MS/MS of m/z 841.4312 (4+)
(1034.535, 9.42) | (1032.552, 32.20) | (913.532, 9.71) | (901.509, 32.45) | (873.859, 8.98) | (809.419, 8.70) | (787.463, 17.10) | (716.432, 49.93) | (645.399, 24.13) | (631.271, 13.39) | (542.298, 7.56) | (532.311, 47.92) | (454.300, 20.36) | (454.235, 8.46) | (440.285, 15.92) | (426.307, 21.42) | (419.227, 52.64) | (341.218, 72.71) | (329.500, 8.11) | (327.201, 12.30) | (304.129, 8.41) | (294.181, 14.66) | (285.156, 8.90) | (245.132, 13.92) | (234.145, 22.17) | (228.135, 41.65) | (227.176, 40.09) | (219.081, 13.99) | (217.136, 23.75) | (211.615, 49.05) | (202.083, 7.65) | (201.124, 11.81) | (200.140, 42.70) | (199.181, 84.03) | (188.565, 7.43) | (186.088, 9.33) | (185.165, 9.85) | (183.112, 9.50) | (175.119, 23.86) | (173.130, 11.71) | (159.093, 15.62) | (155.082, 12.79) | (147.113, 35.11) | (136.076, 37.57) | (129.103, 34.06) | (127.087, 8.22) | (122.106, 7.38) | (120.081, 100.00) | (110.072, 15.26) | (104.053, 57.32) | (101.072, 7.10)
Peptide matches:
* IINIVGNLWKEPGANMFTNSMMNAALINASK (highly likely, 90%)
Calculated mass: 3361.6985 Da
Intensity explained: 74%
Cleavages seen: 12 of 30
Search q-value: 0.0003
Protein: NADPH-dependent reductase BacG (bacG, P39644)
Residues: 136-166
Observed mass: 3361.696 Da
Residues whose order the peaks leave open: V5-M21, N28-A29
Ion assignments:
(1034.535, 9.42) [?] | (1032.552, 32.20) [y10+] | (913.532, 9.71) [?] | (901.509, 32.45) [y9+] | (873.859, 8.98) [?] | (809.419, 8.70) [?] | (787.463, 17.10) [y8+] | (716.432, 49.93) [y7+] | (645.399, 24.13) [y6+] | (631.271, 13.39) [?] | (542.298, 7.56) [?] | (532.311, 47.92) [y5+] | (454.300, 20.36) [b4+] | (454.235, 8.46) [?] | (440.285, 15.92) [internal-INIV] | (426.307, 21.42) [a4+] | (419.227, 52.64) [y4+] | (341.218, 72.71) [b3+] | (329.500, 8.11) [?] | (327.201, 12.30) [internal-NIV] | (304.129, 8.41) [?] | (294.181, 14.66) [?] | (285.156, 8.90) [internal-GNL] | (245.132, 13.92) [?] | (234.145, 22.17) [y2+] | (228.135, 41.65) [internal-IN] | (227.176, 40.09) [b2+] | (219.081, 13.99) [internal-SM] | (217.136, 23.75) [?] | (211.615, 49.05) [?] | (202.083, 7.65) [internal-NS] | (201.124, 11.81) [?] | (200.140, 42.70) [internal-IN-CO] | (199.181, 84.03) [a2+] | (188.565, 7.43) [?] | (186.088, 9.33) [internal-AN] | (185.165, 9.85) [?] | (183.112, 9.50) [?] | (175.119, 23.86) [?] | (173.130, 11.71) [?] | (159.093, 15.62) [imm. W] | (155.082, 12.79) [internal-PG] | (147.113, 35.11) [y1+] | (136.076, 37.57) [?] | (129.103, 34.06) [y1-H2O+] | (127.087, 8.22) [internal-PG-CO] | (122.106, 7.38) [?] | (120.081, 100.00) [imm. F] | (110.072, 15.26) [?] | (104.053, 57.32) [imm. M] | (101.072, 7.10) [?]

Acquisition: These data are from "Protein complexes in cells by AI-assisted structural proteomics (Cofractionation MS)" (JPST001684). Species of origin: Bacillus subtilis subsp. subtilis str. 168. Experimental condition: strain: 168. The proteins underwent trypsin digestion. For these measurements the instrument was Q Exactive.